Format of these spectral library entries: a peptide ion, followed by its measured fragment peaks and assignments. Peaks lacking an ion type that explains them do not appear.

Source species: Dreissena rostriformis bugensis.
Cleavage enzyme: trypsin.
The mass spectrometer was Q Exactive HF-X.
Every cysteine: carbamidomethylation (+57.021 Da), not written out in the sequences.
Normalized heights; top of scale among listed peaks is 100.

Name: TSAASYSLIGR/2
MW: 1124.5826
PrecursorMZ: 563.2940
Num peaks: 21
136.076 20 imm Y
143.081 20 AA internal
159.076 15 SA internal
161.092 37 a2
171.076 67 b2-H2O
175.119 28 y1
189.087 37 b2
201.124 9 SL internal
212.103 24 SAA-H2O internal
230.113 23 SAA internal
232.140 20 y2
242.113 65 b3-H2O
260.124 26 b3
345.225 13 y3
458.309 13 y4
545.340 52 y5
708.404 50 y6
795.435 100 y7
866.472 79 y8
937.510 63 y9
1024.549 10 y10
Confidence: 90%

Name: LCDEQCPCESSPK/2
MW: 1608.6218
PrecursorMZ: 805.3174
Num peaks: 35
101.071 6 imm Q
129.102 13 y1-H2O
133.043 21 imm C(cam)
147.112 16 y1
226.154 8 y2-H2O
244.166 54 y2
245.077 16 DE internal
246.127 36 a2
274.122 86 b2
276.064 43 CD internal
289.096 6 QC internal
331.197 34 y3
355.126 6 DEQ-H2O internal
373.136 21 DEQ internal
387.136 21 PCE internal
389.149 50 b3
400.217 7 y4-H2O
405.108 31 CDE internal
418.229 29 y4
474.167 14 PCES internal
490.193 11 a4
518.191 22 b4
533.164 28 CDEQ internal
547.269 18 y5
561.193 12 PCESS internal
646.246 15 b5
707.304 17 y6
786.339 11 y7-H2O
947.353 11 y8-NH3
964.385 100 y8
1075.419 32 y9-NH3
1092.440 30 y9
1203.468 8 y10-H2O
1221.489 22 y10
1336.514 68 y11
Confidence: 99%

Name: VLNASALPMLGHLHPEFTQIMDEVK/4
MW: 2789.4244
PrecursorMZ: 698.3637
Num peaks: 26
120.081 24 imm F
129.102 17 y1-H2O
130.087 9 y1-NH3
147.113 13 y1
185.165 100 a2
212.103 17 ASA-H2O internal
213.160 35 b2
230.113 10 ASA internal
246.181 17 y2
299.171 7 LNA internal
308.173 7 LGH internal
327.205 10 b3
344.157 9 NASA internal
445.231 7 GHLH internal
490.252 8 y4
536.267 11 PMLGH internal
621.284 9 y5
649.348 22 PMLGHL internal
734.377 10 y6
737.356 7 y12^2
862.436 10 y7
963.469 9 y8
1061.522 47 y18^2
1110.537 8 y9
1336.651 35 y11
1473.704 14 y12
Confidence: 99%

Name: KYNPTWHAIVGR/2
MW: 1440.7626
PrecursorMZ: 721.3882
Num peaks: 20
101.108 8 a1
110.071 12 imm H
136.076 29 imm Y
175.119 31 y1
232.140 12 y2
274.154 8 b2-H2O
388.198 11 b3-H2O
389.182 14 b3-NH3
406.210 18 b3
444.291 13 y4
515.330 22 y5
518.786 23 y9^2
575.808 17 y10^2
652.392 42 y6
712.880 50 precursor-NH3^2
838.462 30 y7
939.503 10 y8
1036.568 100 y9
1150.603 30 y10
1313.669 10 y11
Confidence: 99%

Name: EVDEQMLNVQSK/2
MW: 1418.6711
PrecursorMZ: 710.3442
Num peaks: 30
101.071 15 imm Q
102.055 19 a1
104.053 27 imm M
129.102 48 y1-H2O
130.086 12 y1-NH3
147.113 24 y1
200.140 20 LN-CO internal
201.124 100 a2
211.108 30 b2-H2O
214.118 15 NV internal
217.082 13 DE-CO internal
228.134 21 LN internal
229.118 13 b2
234.145 35 y2
245.077 46 DE internal
326.135 33 b3-H2O
344.191 24 y3-H2O
345.174 35 y3-NH3
355.125 16 DEQ-H2O internal
359.176 11 MLN internal
362.204 27 y3
373.135 25 DEQ internal
461.272 28 y4
558.291 11 y5-NH3
575.314 48 y5
688.399 58 y6
714.275 11 b6-H2O
819.440 51 y7
930.466 17 y8-NH3
1191.559 27 y10
Confidence: 99%

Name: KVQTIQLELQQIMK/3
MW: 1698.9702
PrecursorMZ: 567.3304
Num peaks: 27
101.071 80 imm Q
102.055 43 imm E
129.102 100 y1-H2O
130.086 40 y1-NH3
147.112 61 y1
278.152 37 y2
325.188 21 QTI-H2O internal
343.199 19 QTI internal
356.229 26 b3
370.208 51 LQQ internal
391.238 21 y3
439.268 24 b4-H2O
457.278 46 b4
502.272 22 y4-NH3
519.297 20 y4
552.350 26 b5-H2O
570.361 76 b5
630.332 37 y5-NH3
647.357 39 y5
681.400 20 b6-NH3
698.423 52 b6
760.438 75 y6
811.499 21 b7
871.472 18 y7-H2O
889.489 42 y7
940.534 26 b8
1002.560 29 y8
Confidence: 99%